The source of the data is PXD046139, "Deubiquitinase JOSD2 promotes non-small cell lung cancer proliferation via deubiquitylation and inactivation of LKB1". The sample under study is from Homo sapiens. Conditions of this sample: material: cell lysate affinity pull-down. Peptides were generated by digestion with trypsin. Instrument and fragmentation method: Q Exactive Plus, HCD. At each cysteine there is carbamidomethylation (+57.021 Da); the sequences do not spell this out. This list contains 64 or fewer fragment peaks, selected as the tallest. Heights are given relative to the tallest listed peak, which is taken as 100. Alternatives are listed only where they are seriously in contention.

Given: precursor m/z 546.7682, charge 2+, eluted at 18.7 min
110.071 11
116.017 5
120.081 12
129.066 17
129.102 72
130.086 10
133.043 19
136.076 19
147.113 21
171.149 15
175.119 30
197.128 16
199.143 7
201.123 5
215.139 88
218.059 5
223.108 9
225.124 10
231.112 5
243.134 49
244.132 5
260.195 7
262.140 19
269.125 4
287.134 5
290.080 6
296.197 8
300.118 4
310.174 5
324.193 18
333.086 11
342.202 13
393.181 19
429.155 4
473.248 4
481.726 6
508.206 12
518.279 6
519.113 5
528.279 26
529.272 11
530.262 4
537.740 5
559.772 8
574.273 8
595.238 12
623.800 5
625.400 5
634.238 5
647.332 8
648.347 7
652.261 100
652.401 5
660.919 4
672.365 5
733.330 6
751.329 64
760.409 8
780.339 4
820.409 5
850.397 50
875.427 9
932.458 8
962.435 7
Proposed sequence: EIVVGSN(deam)MDK
Certainty: very strong
Modifications: deamidation on N7
Chemical formula: C45H77N11O18S
Theoretical neutral mass: 1091.5169 Da
Mass error: +4.5 ppm
Intensity explained: 61%
Bond coverage: 8 of 9
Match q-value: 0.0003
Marked peaks: 129.102 -> y1-18, 130.086 -> y1-17, 147.113 -> y1, 171.149 -> internal VV-28, 199.143 -> internal VV, 215.139 -> a2, 225.124 -> b2-18, 243.134 -> b2, 244.132 -> y2-18, 262.140 -> y2, 324.193 -> b3-18, 342.202 -> b3, 393.181 -> y3, 508.206 -> y4, 595.238 -> y5, 652.261 -> y6, 751.329 -> y7, 850.397 -> y8